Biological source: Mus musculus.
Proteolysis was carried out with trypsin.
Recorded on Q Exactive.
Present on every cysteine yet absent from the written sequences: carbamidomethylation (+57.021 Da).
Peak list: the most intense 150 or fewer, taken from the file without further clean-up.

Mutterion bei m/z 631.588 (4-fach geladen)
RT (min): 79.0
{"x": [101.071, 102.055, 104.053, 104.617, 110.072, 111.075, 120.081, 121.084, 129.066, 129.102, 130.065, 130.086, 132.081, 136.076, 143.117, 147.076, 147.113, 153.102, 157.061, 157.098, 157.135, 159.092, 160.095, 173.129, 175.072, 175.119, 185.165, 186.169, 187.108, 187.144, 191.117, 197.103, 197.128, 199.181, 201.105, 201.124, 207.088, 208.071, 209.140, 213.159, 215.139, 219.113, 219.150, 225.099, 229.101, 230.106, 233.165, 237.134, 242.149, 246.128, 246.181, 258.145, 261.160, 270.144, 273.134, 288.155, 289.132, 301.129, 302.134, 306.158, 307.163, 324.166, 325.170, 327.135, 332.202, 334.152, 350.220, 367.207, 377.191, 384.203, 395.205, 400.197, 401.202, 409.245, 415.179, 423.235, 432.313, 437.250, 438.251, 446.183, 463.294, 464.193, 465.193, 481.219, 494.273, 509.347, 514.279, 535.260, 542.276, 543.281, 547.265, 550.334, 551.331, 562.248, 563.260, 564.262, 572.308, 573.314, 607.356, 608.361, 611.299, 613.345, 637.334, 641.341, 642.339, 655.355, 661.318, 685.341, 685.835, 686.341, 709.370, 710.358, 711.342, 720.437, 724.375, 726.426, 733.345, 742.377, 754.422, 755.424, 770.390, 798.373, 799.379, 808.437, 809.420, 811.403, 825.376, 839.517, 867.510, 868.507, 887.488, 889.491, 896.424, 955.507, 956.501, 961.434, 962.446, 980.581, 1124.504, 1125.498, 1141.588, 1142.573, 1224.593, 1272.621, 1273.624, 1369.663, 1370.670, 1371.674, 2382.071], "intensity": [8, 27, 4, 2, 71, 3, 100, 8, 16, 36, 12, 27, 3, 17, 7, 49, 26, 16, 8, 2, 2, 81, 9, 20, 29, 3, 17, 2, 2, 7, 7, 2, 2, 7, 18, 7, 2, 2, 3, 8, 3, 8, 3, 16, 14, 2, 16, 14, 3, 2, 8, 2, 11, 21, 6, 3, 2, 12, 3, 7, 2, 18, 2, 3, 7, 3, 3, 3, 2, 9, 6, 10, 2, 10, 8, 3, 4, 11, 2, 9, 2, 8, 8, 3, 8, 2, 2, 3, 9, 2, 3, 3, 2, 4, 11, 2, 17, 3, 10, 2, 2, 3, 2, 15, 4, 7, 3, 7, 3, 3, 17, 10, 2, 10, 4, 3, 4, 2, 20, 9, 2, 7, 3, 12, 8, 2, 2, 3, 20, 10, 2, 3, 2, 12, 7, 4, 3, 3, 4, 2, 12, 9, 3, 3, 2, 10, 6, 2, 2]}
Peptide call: SSLFAVSHVLIPMWFVHYYVK
Est. probability: 0.99
Matched intensity: 69%; Backbone bonds with an ion: 12 of 20; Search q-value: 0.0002; Neutral mass: 2522.323 Da; Residues whose order the peaks leave open: F4-I11
Ions assigned:
- 120.08: F immonium
- 159.09: W immonium
- 110.07: H immonium
- 147.08: a2
- 129.10: y1-H2O
- 175.07: b2
- 130.09: y1-NH3
- 147.11: y1
- 270.14: b3-H2O
- 173.13: int(SL-CO)
- 324.17: int(VSH)
- 201.11: int(PM-CO)
- 136.08: Y immonium
- 709.37: y5
- 572.31: y4
- 185.17: int(VL-CO)
- 225.10: int(SH)
- 233.17: int(LF-CO)
- 237.13: int(HV)
- 229.10: int(PM)
- 955.51: y7
- 301.13: int(HY)
- 808.44: y6
- 1141.59: y8
- 437.25: int(SHVL)
- 261.16: int(LF)
- 563.26: int(VHYY)
- 409.25: y3
- 400.20: int(VHY)
- 160.10: W immonium+i
- 384.20: int(FVH)
- 219.11: int(FA)
- 157.06: b2-H2O
- 464.19: int(HYY)
- 213.16: int(VL)
- 465.19: int(MWF)
- 415.18: int(PMW)
- 246.18: y2
- 121.08: F immonium+i
- 201.12: int(SL)
- 798.37: int(PMWFVH)
- 685.34: y10^2
- 191.12: int(FA-CO)
- 306.16: int(WF-CO)
- 395.21: int(AVSH)
- 273.13: int(HY-CO)
- 104.05: M immonium
- 562.25: int(PMWF)
- 799.38: int(PMWFVH)+i
- 547.27: int(FVHY)
- 661.32: int(PMWFV)
- 288.16: b3
- 209.14: int(HV-CO)
- 334.15: int(WF)
- 350.22: int(HVL)
- 327.14: int(YY)
- 1272.62: y9
- 111.08: H immonium+i
- 302.13: int(HY)+i
- 573.31: y4+i
- 423.24: int(VSHV)
- 325.17: int(VSH)+i
- 186.17: int(VL-CO)+i
- 811.40: b8-H2O
- 1273.62: y9+i
- 207.09: int(SH-H2O)
- 564.26: int(MWFV)
- 307.16: int(WF-CO)+i
- 401.20: int(VHY)+i
- 230.11: int(PM)+i
- 187.11: int(VS)
- 197.10: int(SH-CO)
- 258.15: int(AVS)
- 438.25: int(SHVL)+i